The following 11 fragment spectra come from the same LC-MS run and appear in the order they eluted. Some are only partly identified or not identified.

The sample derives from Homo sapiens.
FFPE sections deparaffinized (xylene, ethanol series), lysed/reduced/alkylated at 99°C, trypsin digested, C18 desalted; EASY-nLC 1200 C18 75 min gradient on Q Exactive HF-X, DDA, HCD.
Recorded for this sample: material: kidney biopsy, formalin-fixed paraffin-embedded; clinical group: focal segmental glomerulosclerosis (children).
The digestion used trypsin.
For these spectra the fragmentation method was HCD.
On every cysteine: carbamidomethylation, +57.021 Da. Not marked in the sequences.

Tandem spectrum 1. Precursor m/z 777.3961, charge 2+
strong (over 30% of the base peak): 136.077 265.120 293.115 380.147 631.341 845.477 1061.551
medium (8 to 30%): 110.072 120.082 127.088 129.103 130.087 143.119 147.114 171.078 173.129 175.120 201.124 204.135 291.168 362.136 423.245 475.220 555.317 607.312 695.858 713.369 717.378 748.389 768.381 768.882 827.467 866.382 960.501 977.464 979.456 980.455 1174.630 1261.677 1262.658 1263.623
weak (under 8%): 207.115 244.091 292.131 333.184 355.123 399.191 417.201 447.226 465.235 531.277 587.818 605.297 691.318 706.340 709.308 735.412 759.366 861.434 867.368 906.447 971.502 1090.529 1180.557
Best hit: YESLTDPSK[Methyl]LDSGK
Confidence in the match: fair
Alternatives: YESLTDPSKLD[Methyl]SGK, speculative
Fragment assignments, taking the likeliest candidate: 845.48: y8; 136.08: imm Y; 293.12: b2; 265.12: a2; 1061.55: y10; 380.15: b3; 631.34: y12^2; 291.17: y3; 1261.68: y12; 129.10: y1-18; 362.14: b3-18; 960.50: y9; 147.11: y1; 555.32: internal PSK[Methyl]LD; 1263.62: b11; 201.12: internal SL; 173.13: internal SL-28; 768.88: precursor-17^2; 827.47: y8-18; 768.38: precursor-18^2; 204.14: y2; 695.86: y13^2; 423.25: y8^2; 130.09: y1-17; 1174.63: y11; 475.22: b4-18; 709.31: b6; 417.20: internal SLTD; 531.28: y10^2; 587.82: y11^2

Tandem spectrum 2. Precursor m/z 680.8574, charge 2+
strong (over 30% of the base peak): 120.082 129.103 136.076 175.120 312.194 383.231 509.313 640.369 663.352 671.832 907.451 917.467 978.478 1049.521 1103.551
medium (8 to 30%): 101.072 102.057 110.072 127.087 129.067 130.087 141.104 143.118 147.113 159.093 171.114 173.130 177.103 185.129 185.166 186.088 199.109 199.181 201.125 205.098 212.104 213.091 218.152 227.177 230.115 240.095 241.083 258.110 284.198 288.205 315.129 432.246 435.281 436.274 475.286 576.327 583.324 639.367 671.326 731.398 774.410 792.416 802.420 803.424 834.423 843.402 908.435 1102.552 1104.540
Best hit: [Formyl]-GILAADESTGSIAK
Confidence in the match: good
Bond coverage: 8 of 13
Protein match: Fructose-bisphosphate aldolase A (ALDOA, P04075)
Fragment assignments: 312.19: b3; 129.10: y1-18; 383.23: b4; 978.48: y10; 1049.52: y11; 907.45: y9; 147.11: y1; 284.20: a3; 792.42: y8; 218.15: y2; 130.09: y1-17; 102.06: imm E; 475.29: y5; 258.11: internal AAD; 201.13: y2-17; 199.11: b2; 774.41: y8-18; 171.11: a2

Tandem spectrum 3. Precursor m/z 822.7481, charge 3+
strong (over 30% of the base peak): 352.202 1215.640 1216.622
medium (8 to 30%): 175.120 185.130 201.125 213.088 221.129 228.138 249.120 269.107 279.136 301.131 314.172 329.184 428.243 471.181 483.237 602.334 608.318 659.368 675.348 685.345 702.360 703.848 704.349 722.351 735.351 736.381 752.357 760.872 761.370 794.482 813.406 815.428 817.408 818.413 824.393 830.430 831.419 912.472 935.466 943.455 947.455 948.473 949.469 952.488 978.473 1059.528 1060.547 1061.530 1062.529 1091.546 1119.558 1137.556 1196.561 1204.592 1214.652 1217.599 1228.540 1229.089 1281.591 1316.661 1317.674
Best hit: VSELE[Methyl]DFINGPNNAHIQQVGDR
Confidence in the match: speculative
Alternatives: VSE[Methyl]LEDFINGPNNAHIQQVGDR, speculative; VSELED[Methyl]FINGPNNAHIQQVGDR, speculative
Fragment assignments, taking the likeliest candidate: 935.47: y8-17; 175.12: y1; 279.14: y5-17^2; 815.43: y7; 1119.56: y10-18; 702.36: y6; 952.49: y8; 1062.53: b9 M+1; 947.46: b8; 1061.53: b9; 1137.56: y10

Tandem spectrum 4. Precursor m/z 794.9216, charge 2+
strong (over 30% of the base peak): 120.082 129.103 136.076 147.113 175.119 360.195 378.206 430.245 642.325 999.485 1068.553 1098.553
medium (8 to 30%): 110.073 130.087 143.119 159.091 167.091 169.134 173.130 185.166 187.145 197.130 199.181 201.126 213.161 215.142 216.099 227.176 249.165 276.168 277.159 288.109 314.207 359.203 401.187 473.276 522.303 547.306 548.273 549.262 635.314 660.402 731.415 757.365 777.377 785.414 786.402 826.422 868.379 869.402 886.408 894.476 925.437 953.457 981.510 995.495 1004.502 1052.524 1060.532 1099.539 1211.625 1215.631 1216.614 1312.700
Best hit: LYTLVLT[Formyl]DPDAPSR
Confidence in the match: good
Bond coverage: 10 of 13
Protein match: Phosphatidylethanolamine-binding protein 1 (PEBP1, P30086)
Fragment assignments: 642.33: y6; 999.49: y9; 136.08: imm Y; 430.25: y4; 175.12: y1; 1098.55: y10; 378.21: b3; 360.20: b3-18; 277.16: b2; 215.14: internal TL; 249.17: a2; 187.15: internal TL-28; 868.38: y8-18; 886.41: y8; 1211.63: y11; 1312.70: y12; 197.13: internal TL-18; 473.28: b4-18; 757.37: y7; 213.16: internal LV; 185.17: internal LV-28; 786.40: precursor-17^2; 359.20: y3

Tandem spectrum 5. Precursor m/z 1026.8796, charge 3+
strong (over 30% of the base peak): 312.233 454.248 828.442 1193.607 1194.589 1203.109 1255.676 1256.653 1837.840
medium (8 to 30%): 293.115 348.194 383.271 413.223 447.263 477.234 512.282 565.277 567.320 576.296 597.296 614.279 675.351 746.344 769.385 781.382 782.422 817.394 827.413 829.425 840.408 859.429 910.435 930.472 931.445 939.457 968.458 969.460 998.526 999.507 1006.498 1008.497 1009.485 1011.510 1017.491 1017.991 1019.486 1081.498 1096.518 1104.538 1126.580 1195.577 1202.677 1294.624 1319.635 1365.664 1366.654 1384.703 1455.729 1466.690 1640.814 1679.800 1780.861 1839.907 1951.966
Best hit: VVLAYEPVWAIGTGK[Formyl]TATPQQAQEVHEK
Confidence in the match: tentative
Fragment assignments: 1193.61: y10; 312.23: b3; 1294.62: y11; 1466.69: y13; 1679.80: y15; 597.30: y10^2; 1365.66: y12; 383.27: b4; 840.41: y7; 477.23: internal LAYE; 1096.52: y9; 1011.51: y19^2; 969.46: y8 M+1; 968.46: y8; 769.39: y6; 1104.54: y20^2; 1780.86: y16; 512.28: y4; 910.44: y17-18^2

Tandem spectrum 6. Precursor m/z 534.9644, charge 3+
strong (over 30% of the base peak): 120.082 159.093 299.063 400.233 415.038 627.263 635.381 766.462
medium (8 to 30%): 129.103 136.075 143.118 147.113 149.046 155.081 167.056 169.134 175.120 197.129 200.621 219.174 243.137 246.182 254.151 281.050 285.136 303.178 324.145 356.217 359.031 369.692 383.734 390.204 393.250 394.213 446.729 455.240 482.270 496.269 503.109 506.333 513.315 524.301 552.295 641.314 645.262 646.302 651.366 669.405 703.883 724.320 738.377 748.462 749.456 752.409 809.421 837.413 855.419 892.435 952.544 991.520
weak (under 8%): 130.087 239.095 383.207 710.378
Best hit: EEDK[Methyl]EPLIELFVK
Confidence in the match: speculative
Alternatives: EEDKE[Methyl]PLIELFVK, speculative; E[Methyl]EDKEPLIELFVK, speculative; EE[Methyl]DKEPLIELFVK, speculative
Fragment assignments, taking the likeliest candidate: 627.26: b5-18; 120.08: imm F; 635.38: y5; 748.46: y6; 129.10: y1-18; 147.11: y1; 855.42: b7; 390.20: internal ELF; 506.33: y4; 246.18: y2; 356.22: internal LIE; 197.13: y3^2; 724.32: b6-18; 393.25: y3; 130.09: y1-17

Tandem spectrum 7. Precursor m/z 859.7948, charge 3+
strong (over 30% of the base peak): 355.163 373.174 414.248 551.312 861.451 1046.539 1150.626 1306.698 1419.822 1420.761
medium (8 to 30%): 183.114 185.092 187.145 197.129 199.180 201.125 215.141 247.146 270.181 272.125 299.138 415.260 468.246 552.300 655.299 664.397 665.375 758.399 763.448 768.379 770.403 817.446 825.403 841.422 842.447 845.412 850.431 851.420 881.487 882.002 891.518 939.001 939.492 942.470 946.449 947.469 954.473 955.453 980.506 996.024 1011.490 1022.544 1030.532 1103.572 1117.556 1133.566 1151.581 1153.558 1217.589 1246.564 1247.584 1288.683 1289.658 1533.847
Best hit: GDVTITNDGATILK[Formyl]QMQVLHPAAR
Confidence in the match: good
Bond coverage: 14 of 23
Protein match: T-complex protein 1 subunit delta (CCT4, P50991)
Fragment assignments: 414.25: y4; 355.16: b4-18; 551.31: y5; 1046.54: y19^2; 373.17: b4; 1306.70: y11; 1150.63: y10; 664.40: y6; 891.52: y8; 1022.54: y9; 1289.66: y11-17; 187.15: internal TI-28; 468.25: b5-18; 881.49: y16^2; 215.14: internal TI; 201.13: internal VT; 272.13: b3; 1133.57: y10-17; 763.45: y7; 996.02: y18^2; 197.13: internal TI-18; 270.18: internal LK[Formyl]; 183.11: internal VT-18; 939.00: y17^2

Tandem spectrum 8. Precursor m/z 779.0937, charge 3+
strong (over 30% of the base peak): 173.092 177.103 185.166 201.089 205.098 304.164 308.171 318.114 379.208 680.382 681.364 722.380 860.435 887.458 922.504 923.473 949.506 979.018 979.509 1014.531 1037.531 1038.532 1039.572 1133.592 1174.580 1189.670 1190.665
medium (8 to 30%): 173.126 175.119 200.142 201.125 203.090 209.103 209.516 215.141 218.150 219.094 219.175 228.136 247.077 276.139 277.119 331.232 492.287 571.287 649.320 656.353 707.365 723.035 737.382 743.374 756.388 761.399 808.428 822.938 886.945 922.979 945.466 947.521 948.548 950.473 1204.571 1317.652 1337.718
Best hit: VAHALAEGLGVIACIGEK[Methyl]LDER
Confidence in the match: speculative
Alternatives: VAHALAEGLGVIACIGE[Methyl]KLDER, speculative; VAHALAEGLGVIACIGEKLD[Methyl]ER, speculative
Fragment assignments, taking the likeliest candidate: 201.09: y3-18^2; 304.16: y2; 722.38: y20^3; 308.17: b3; 379.21: b4; 860.44: y7; 1014.53: y19^2; 979.02: y18^2; 1317.65: y11; 1204.57: y10; 175.12: y1; 492.29: b5; 737.38: y13^2; 886.95: y16^2

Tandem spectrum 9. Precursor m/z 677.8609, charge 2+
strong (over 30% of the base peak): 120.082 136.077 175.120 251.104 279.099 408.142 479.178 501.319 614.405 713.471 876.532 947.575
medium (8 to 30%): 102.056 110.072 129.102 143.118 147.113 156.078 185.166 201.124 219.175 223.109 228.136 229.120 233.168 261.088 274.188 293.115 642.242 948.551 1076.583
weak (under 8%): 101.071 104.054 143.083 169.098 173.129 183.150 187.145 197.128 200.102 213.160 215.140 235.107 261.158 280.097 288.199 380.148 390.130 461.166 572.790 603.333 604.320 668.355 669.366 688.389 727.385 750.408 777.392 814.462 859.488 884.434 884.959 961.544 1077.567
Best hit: [Formyl]-SYEAYVLNIVR
Confidence in the match: good
Bond coverage: 8 of 10
Protein match: Sodium/potassium-transporting ATPase subunit beta-1 (ATP1B1, P05026)
Fragment assignments: 408.14: b3; 876.53: y7; 479.18: b4; 713.47: y6; 614.41: y5; 136.08: imm Y; 279.10: b2; 947.58: y8; 175.12: y1; 251.10: a2; 501.32: y4; 102.06: imm E; 642.24: b5; 228.14: internal LN; 274.19: y2; 261.09: b2-18; 293.12: internal YE; 185.17: internal VL-28; 380.15: a3; 390.13: b3-18; 461.17: b4-18; 213.16: internal VL; 235.11: internal AY

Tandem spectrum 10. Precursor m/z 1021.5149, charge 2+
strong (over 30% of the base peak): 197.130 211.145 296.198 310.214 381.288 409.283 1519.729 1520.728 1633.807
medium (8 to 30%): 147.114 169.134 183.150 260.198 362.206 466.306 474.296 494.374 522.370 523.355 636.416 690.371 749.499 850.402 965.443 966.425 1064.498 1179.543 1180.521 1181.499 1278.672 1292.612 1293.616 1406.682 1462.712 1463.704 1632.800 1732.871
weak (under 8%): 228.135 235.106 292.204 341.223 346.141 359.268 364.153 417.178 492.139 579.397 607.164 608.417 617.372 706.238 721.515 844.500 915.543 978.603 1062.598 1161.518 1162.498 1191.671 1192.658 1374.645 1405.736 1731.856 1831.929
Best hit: DFTATDLSEFAAK[Formyl]AALSAGK
Confidence in the match: speculative
Fragment assignments: 1180.52: b11-18; 1278.67: y13; 147.11: y1; 362.21: y4; 346.14: b3-18; 1062.60: y11; 915.54: y10; 417.18: b4-18; 844.50: y9; 617.37: y7; 364.15: b3; 235.11: a2

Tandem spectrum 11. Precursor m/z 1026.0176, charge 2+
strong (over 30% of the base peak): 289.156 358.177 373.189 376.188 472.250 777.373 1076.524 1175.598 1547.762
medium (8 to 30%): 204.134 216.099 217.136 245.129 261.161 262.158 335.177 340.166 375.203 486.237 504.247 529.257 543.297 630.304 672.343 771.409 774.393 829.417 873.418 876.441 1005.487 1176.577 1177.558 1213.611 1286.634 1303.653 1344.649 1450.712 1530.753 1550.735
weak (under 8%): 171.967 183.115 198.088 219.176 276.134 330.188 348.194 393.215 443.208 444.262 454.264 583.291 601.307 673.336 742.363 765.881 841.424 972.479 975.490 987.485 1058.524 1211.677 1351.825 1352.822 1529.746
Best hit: [Formyl]-FLSQPFQVAEVFTGHMGK
Confidence in the match: good
Bond coverage: 13 of 17
Protein match: ATP synthase F(1) complex subunit beta, mitochondrial (ATP5F1B, P06576)
Fragment assignments: 1547.76: y14; 289.16: b2; 1076.52: y10; 373.19: internal QPF; 358.18: b3-18; 777.37: y7; 1175.60: y11; 376.19: b3; 630.30: y6; 876.44: b7; 1005.49: y9; 774.39: y14^2; 216.10: internal SQ; 873.42: y16-17^2; 529.26: y5; 486.24: b4-18; 261.16: a2; 1303.65: y12; 217.14: internal PF-28; 245.13: internal PF; 1286.63: y12-17; 335.18: y3; 672.34: internal PFQVAE; 1450.71: y13; 375.20: internal FQV; 504.25: b4; 204.13: y2; 829.42: y15-18^2; 543.30: internal PFQVA; 1530.75: y14-17; 1529.75: y14-18; 1058.52: y10-18; 276.13: internal FQ; 975.49: b8; 348.19: a3; 583.29: b5-18; 198.09: internal SQ-18; 987.49: y9-18; 765.88: y14-17^2; 601.31: b5; 443.21: internal FTGH